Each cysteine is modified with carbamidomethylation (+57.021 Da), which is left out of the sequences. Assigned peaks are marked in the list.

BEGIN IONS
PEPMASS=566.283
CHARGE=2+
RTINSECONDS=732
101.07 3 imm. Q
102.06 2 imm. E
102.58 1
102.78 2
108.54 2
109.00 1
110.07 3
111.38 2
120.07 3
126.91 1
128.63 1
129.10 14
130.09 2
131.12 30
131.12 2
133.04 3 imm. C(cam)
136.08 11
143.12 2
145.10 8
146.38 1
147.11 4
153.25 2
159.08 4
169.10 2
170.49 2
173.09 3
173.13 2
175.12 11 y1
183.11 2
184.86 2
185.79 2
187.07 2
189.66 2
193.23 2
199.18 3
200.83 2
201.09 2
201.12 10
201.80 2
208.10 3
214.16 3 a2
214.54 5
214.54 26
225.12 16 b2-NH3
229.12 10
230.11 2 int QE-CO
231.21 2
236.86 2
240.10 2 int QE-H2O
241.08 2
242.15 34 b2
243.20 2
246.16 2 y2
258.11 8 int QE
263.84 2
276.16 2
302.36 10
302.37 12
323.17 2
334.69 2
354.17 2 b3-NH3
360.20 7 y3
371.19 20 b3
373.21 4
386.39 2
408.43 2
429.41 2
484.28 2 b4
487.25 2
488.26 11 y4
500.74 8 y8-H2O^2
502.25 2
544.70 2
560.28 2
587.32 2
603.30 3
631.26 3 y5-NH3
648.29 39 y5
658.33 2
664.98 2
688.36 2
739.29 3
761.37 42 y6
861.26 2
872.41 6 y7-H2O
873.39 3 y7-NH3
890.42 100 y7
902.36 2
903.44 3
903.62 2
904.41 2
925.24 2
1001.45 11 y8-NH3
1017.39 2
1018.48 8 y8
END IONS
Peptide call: IQEICQNAR
Match probability: 99%
Chemical formula: C45H78N16O16S; Theoretical neutral mass: 1130.5502 Da; Share of listed intensity explained: 58%; Bond coverage: 8 of 8; Observed mass: 1130.551 Da

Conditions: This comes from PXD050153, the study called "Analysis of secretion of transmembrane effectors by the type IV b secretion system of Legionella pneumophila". Species of origin: Legionella pneumophila. Enzymatic digestion was performed using trypsin. The instrument in this experiment was Q Exactive; ions were fragmented by HCD.